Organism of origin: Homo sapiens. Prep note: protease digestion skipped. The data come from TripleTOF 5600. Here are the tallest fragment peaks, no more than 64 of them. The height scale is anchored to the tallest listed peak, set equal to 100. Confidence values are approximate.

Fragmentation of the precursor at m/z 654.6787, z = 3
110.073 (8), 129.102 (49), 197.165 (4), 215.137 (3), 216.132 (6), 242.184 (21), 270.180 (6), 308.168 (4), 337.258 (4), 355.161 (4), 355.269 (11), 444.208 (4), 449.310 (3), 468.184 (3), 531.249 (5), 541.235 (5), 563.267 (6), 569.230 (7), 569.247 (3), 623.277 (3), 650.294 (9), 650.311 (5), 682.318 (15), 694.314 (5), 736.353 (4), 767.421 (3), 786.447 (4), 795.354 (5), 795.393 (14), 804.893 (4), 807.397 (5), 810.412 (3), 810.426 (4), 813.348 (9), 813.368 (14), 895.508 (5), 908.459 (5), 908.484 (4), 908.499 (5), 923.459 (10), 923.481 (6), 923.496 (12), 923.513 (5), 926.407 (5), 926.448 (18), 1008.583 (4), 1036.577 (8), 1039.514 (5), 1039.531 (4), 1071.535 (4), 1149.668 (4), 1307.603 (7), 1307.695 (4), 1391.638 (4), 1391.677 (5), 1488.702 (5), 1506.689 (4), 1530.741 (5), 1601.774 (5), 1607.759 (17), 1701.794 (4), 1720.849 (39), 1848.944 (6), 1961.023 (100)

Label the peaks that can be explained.
563.27 = y5, 650.29 = y6, 813.37 = y7, 926.45 = y8, 1039.53 = y9, 1391.68 = y13, 1506.69 = y14, 1607.76 = y15, 1720.85 = y16, 1848.94 = y17, 242.18 = b2, 355.27 = b3, 786.45 = b8, 923.50 = b9, 1036.58 = b10, 1149.67 = b11, 795.35 = y7-H2O, 1488.70 = y14-H2O, 337.26 = b3-H2O, 1008.58 = a10, 444.21 = internal-KEDA, 110.07 = Imm-H

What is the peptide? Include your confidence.
LKITDSAGHILYSKEDAT
Certainty: confident, 99%